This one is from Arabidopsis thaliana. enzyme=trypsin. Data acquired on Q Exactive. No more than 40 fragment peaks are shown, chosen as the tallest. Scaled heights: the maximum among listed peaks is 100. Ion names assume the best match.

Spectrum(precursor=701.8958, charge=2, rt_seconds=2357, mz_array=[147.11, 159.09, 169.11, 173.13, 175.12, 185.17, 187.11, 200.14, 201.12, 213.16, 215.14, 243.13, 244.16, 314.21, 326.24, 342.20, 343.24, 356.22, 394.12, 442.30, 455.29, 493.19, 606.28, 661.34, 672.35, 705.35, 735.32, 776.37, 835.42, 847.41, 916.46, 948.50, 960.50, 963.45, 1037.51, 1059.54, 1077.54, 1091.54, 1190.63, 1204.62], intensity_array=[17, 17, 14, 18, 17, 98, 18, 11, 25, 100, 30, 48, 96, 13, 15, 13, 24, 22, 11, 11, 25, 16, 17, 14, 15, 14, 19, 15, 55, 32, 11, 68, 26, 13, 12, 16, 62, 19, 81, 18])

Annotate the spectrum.
147.11: y1, 185.17: a2, 213.16: b2, 215.14: internal IE-CO, 243.13: internal IE, 244.16: y2, 326.24: b3, 342.20: internal VIE, 343.24: y3, 394.12: internal YDD, 442.30: y4, 455.29: b4, 493.19: internal YDDV, 672.35: y6, 835.42: y7, 948.50: y8, 1059.54: y9-H2O, 1077.54: y9, 1190.63: y10

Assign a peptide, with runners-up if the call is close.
{"IVIELYDDVVPK": "secure, 99%"}
Probably mixed in: TVLMLADQMINR, charge 2, m/z 702.88; its peaks: 175.12: y1, 201.12: b2, 314.21: b3, 661.34: y5, 776.37: y6, 847.41: y7, 960.50: y8, 1091.54: y9, 1204.62: y10